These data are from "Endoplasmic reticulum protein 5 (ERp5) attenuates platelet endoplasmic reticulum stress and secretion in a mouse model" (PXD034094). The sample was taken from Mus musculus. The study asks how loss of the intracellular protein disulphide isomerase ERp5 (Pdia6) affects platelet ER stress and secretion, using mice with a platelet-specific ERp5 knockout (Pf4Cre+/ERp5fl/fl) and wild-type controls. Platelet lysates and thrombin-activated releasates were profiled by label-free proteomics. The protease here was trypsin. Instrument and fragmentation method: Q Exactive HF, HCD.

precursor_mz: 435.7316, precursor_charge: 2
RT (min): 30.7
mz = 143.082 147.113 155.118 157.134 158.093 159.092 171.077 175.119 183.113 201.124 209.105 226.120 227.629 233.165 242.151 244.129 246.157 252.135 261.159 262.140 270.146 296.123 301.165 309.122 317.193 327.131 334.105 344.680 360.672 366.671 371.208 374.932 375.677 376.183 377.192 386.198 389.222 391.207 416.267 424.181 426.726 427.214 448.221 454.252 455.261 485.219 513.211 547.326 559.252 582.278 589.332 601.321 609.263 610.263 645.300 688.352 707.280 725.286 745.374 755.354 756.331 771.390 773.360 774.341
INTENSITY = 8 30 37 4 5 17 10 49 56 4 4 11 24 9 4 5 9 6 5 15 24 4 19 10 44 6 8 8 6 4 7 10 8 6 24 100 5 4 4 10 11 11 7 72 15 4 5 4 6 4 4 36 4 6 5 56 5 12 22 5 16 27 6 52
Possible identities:
1) (+26)-VGSFHAAR (prob. 35%)
Observed mass: 869.449 Da
Marked peaks:
- 175.119: y(1)
- 246.157: y(2)
- 317.193: y(3)
- 454.252: y(4)
- 227.629: y(4) 2+
- 601.321: y(5)
- 301.165: y(5) 2+
- 688.352: y(6)
- 344.680: y(6) 2+
- 745.374: y(7)
- 183.113: b(2)
- 270.146: b(3)
- 158.093: y(1)-NH3
- 252.135: b(3)-H2O
- 155.118: a(2)
- 242.151: a(3)
- 426.726: precursor-H2O 2+
- 143.082: int AA
- 209.105: int HA